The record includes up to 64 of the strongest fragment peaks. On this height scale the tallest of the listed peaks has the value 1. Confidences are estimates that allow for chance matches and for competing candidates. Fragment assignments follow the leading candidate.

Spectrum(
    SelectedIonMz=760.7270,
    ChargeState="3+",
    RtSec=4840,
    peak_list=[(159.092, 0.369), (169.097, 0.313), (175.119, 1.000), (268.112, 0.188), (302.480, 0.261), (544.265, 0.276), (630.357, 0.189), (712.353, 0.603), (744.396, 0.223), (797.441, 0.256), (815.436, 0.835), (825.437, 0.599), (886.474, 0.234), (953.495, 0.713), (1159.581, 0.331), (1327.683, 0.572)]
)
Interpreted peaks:
m/z 175.119: y1 +R
m/z 630.357: y6
m/z 744.396: y7 +N
m/z 815.436: y8 +A
m/z 886.474: y9 +A
m/z 1159.581: y11 +SW
m/z 1327.683: y13 +PA
m/z 544.265: b4
m/z 712.353: b6 +PA
m/z 825.437: b7 +I
m/z 953.495: b8 +Q
m/z 797.441: a7
m/z 169.097: PA internal
m/z 159.092: imm(W)
Possible peptides:
* SRWNPAIQPASWAANGLLGDR	99%
Molecular formula: C101H154N32O29; Calculated monoisotopic mass: 2279.1559 Da; Matched intensity: 94%; Bond coverage: 10 of 20; Measured neutral mass: 2279.159 Da

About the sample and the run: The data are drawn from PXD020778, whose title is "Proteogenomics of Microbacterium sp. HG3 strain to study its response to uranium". The material is from Microbacterium sp. Sample conditions: strain: HG3. Peptides were generated by digestion with trypsin. Mass spectrometer used: Q Exactive HF.